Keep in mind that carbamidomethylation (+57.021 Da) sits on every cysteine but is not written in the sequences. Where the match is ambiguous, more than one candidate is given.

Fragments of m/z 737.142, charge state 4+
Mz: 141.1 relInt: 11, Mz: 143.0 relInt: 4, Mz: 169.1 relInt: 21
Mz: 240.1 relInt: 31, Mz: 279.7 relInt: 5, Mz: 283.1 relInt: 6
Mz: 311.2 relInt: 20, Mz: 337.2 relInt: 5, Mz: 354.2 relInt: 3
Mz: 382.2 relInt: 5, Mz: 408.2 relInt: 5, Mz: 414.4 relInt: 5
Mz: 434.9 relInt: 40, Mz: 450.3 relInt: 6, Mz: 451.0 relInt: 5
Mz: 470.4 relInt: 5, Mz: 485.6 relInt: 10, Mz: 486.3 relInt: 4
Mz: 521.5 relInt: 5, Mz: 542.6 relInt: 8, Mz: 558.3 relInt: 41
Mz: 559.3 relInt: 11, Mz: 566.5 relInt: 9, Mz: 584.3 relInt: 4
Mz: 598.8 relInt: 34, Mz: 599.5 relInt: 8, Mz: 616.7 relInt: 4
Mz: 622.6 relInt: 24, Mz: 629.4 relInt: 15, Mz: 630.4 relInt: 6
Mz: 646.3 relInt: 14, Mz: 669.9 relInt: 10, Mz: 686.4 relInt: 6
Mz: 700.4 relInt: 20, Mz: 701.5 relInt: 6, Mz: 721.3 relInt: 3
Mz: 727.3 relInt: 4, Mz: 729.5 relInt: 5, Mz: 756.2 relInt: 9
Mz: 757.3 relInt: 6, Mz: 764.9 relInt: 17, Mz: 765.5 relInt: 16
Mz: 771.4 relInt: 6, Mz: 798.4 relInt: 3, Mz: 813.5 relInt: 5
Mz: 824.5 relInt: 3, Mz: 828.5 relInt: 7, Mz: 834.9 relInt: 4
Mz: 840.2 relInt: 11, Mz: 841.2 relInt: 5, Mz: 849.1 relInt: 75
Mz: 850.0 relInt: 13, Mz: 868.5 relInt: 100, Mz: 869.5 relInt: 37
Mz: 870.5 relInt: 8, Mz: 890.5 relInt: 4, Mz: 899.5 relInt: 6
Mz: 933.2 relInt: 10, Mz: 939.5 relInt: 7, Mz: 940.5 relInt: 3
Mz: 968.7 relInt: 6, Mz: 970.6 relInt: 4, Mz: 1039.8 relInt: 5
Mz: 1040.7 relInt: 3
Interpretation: ITKEDVAAAAANKSSAPAPAAAAPAAAPAGSAR
Posterior probability: 0.99
Modified residues: none; Monoisotopic mass: 2944.5366 Da; Cleavages seen: 17 of 32; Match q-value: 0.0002; Precursor neutral mass: 2944.539 Da
Assignments: y6²⁺ at 279.7, y10²⁺ at 434.9, b9²⁺ at 450.3, y11²⁺ at 470.4, b11²⁺ at 521.5, y6 at 558.3, y6 M+1 at 559.3, b18³⁺ at 566.5, b19³⁺ at 598.8, b20³⁺ at 622.6, y7 at 629.4, y7 M+1 at 630.4, b21³⁺ at 646.3, b22³⁺ at 669.9, b6 at 686.4, y8 at 700.4, y8 M+1 at 701.5, b16-H2O²⁺ at 756.2, b16²⁺ at 764.9, y9 at 771.4, b17²⁺ at 813.5, b8 at 828.5, b18-H2O²⁺ at 840.2, b18²⁺ at 849.1, y10 at 868.5, y10 M+1 at 869.5, b9 at 899.5, b20²⁺ at 933.2, y11 at 939.5, y11 M+1 at 940.5, b21²⁺ at 968.7, b10 at 970.6, b23²⁺ at 1039.8

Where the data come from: Organisms in this study: Rhizobium sp. Leaf68 and Sphingomonas sp. Leaf257. Cleaved with trypsin. Measured on Orbitrap Fusion (HCD). Fragment m/z values are accurate only to about 0.5.